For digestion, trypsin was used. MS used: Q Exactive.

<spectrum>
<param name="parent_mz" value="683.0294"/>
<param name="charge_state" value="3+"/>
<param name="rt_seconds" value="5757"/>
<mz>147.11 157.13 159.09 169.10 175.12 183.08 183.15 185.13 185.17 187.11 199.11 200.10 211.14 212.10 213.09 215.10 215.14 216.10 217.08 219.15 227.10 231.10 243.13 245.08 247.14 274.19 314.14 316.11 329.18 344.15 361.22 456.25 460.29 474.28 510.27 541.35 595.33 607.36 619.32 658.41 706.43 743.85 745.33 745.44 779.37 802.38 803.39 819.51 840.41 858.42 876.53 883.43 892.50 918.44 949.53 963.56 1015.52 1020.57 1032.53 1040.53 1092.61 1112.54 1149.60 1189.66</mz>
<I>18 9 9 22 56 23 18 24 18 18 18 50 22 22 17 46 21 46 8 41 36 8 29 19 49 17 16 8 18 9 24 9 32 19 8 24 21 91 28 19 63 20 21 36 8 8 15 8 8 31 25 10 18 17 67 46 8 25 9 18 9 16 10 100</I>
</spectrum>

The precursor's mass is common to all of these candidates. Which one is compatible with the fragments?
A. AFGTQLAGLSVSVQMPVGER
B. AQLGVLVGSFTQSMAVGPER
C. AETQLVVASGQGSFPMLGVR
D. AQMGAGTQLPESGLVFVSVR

D - AQMGAGTQLPESGLVFVSVR. Matched b and y ions: 1 for A, 2 for B, 2 for C and 15 for D.

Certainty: 99%
Labelled peaks: 175.12 y1; 183.08 b2-NH3; 200.10 b2; 274.19 y2; 314.14 internal PES; 361.22 y3; 460.29 y4; 595.33 y11++; 607.36 y5; 706.43 y6; 745.33 b8; 819.51 y7; 840.41 b9-H2O; 858.42 b9; 876.53 y8; 963.56 y9; 1092.61 y10; 1189.66 y11